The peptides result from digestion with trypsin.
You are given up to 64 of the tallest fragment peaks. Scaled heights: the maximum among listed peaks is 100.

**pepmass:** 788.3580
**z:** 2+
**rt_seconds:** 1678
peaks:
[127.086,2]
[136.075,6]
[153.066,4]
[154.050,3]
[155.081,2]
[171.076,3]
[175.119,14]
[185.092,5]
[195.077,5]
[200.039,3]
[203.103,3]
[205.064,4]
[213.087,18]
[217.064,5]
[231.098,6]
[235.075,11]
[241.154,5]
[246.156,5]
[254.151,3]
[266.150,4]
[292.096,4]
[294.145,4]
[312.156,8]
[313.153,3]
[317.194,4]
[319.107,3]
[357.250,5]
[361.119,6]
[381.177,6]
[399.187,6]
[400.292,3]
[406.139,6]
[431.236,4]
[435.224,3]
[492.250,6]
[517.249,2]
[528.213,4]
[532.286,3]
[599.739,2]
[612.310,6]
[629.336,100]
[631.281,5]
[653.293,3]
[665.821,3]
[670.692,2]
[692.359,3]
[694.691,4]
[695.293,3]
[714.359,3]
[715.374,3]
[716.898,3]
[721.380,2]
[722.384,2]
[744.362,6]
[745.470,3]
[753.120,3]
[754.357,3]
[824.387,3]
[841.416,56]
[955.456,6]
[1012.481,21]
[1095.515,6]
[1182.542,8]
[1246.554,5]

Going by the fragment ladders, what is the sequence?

The precursor at m/z 788.3580, charge 2+, has a neutral mass of 1574.701 Da.

y series, C-terminal residue first, counted from water plus a proton (19.018):
y1 175.119: +156.101 = R
y2 246.156: +71.037 = A
y3 317.194: +71.038 = A
y4 431.236: +114.042 = N
y5 532.286: +101.050 = T
y6 629.336: +97.050 = P
y7 744.362: +115.026 = D
y8 841.416: +97.054 = P
y9 955.456: +114.040 = N
y10 1012.481: +57.025 = G
y12 1246.554: +234.073 = a gap that fits M(+15.99) + S (order open)
Gap between the last y ion and the whole peptide (MH+): 329.15 = a stretch that the mass alone does not identify

Combined: [gap 329.15][gap 234.073]GNPDPTNAAR. These steps give only the mass of each gap.

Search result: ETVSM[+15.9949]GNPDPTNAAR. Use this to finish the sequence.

329.15: ETV, 329.159 by calculation
234.073: SM[+15.9949], 234.067 by calculation
Peptide mass: 1574.699 Da (calculated).

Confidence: 99%
Marked peaks:
y1 175.119
a2 203.103
internal M[+15.9949]G 205.064
b2-H2O 213.087
internal SM[+15.9949]-H2O 217.064
b2 231.098
internal SM[+15.9949] 235.075
y2 246.156
internal SM[+15.9949]G 292.096
b3-H2O 312.156
internal PTN 313.153
y3 317.194
internal M[+15.9949]GN 319.107
b4-H2O 399.187
internal SM[+15.9949]GN 406.139
y4 431.236
y5 532.286
y6-NH3 612.310
y6 629.336
y7 744.362
y8-NH3 824.387
y8 841.416
y9 955.456
y10 1012.481
y11-CH4SO 1095.515
y12-CH4SO 1182.542
y12 1246.554